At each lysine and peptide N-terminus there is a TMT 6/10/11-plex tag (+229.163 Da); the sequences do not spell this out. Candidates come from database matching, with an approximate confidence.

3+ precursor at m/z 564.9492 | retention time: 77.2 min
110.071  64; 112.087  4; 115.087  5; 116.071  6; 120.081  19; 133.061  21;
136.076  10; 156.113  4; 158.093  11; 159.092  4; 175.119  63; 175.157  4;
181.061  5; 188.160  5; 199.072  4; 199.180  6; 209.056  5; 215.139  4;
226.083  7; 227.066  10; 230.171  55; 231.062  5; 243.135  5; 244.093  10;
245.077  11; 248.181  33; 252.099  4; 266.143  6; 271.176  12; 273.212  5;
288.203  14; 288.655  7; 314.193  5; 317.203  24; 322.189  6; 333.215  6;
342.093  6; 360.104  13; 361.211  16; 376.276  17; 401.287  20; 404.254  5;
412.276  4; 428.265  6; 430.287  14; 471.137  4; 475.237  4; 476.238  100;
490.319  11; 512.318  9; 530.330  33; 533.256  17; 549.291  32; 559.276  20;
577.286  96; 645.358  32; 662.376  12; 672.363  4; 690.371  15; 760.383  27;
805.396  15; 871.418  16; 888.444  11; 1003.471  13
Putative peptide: MDTIDQDDELIR [99%]
Mods: only the fixed ones
Formula: C67[13C]4H118N17[15N]O27S
Precursor mass error: +1.1 ppm
Explained intensity: 67%
Bonds covered: 11 of 11
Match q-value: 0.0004
Protein: Ubiquitin carboxyl-terminal hydrolase 9X (USP9X, Q93008)
Organism: Homo sapiens
Fragment ions: b2 = 476.238; b3 = 577.286; y1 = 175.119; tag ion = 230.171; y4 = 530.330; a3 = 549.291; y5 = 645.358; y6 = 760.383; y3 = 401.287; precursor-NH3 3+ = 559.276; y7-NH3 = 871.418; b1 = 361.211; b5 = 805.396; b4 = 690.371; y2 = 288.203; internal-DDE = 360.104; y8 = 1003.471; y2-NH3 = 271.176; a4 = 662.376; y1-NH3 = 158.093; internal-DE = 245.077; y7 = 888.444; internal-DQ = 244.093; internal-DE-H2O = 227.066; y4-H2O = 512.318; internal-DDE-H2O = 342.093; a1 = 333.215; internal-DD = 231.062; internal-EL = 243.135; b4-H2O = 672.363; imm(R-NH3) = 112.087; internal-TI = 215.139

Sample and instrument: The sample is from Homo sapiens. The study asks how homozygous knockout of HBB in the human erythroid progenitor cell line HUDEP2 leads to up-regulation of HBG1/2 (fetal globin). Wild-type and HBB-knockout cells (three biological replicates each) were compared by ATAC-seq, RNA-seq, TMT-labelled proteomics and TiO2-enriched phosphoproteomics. Digested with trypsin. Precursors were fragmented using HCD; instrument: LTQ Orbitrap.